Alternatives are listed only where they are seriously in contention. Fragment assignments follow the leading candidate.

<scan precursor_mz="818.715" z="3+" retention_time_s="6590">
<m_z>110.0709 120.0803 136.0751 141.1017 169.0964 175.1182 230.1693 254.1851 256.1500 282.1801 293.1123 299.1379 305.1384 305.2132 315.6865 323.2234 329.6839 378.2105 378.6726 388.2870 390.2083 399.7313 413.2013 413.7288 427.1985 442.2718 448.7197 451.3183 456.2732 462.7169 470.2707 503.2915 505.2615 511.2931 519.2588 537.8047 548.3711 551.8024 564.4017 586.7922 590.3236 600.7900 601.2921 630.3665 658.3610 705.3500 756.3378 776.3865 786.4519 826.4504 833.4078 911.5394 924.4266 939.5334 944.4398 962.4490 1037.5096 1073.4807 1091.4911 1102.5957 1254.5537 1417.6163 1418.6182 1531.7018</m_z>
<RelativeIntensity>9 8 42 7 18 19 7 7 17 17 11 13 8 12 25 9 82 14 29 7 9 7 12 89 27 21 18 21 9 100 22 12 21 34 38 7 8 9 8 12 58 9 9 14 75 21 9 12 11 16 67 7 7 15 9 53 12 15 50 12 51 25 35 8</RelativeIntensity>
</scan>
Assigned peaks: 110.0709 imm(H), 120.0803 imm(F), 136.0751 imm(Y), 141.1017 int(PA-CO), 169.0964 int(PA), 175.1182 y1, 256.1500 b2-H3PO4^2, 282.1801 int(PAL), 293.1123 int(YE), 305.1384 b2^2, 305.2132 cleaved tag, 329.6839 b3-H3PO4^2, 378.2105 b4-H3PO4^2, 378.6726 b3^2, 390.2083 y3, 413.7288 b5-H3PO4^2, 427.1985 b4^2, 442.2718 b1, 462.7169 b5^2, 470.2707 b6-H3PO4^2, 503.2915 y4, 511.2931 b2-H3PO4, 519.2588 b6^2, 551.8024 b7-H3PO4^2, 590.3236 y5, 600.7900 b7^2, 601.2921 b7^2 isotope, 658.3610 b3-H3PO4, 705.3500 y6, 756.3378 b3, 776.3865 y7, 826.4504 b5-H3PO4, 833.4078 y8, 924.4266 b5, 939.5334 b6-H3PO4, 944.4398 y9-H2O, 962.4490 y9, 1037.5096 b6, 1073.4807 y10-H2O, 1091.4911 y10, 1102.5957 b7-H3PO4, 1254.5537 y11, 1417.6163 y12, 1418.6182 y12 isotope
Candidate sequences: {"(tmtpro)-HS(ph)FPALYYEEGADSLSQR": "99%"}
Modifications: a TMTpro tag on the N-terminus and phosphorylation on S2
Intensity explained: 84%
Backbone bonds with an ion: 16 of 17
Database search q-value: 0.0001
Neutral mass: 2453.123 Da

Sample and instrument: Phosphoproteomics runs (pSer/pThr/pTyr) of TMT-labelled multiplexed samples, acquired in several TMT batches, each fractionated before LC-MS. Experimental condition: fraction: 1. Proteolytic enzyme: trypsin. The peptide ions were fragmented by HCD.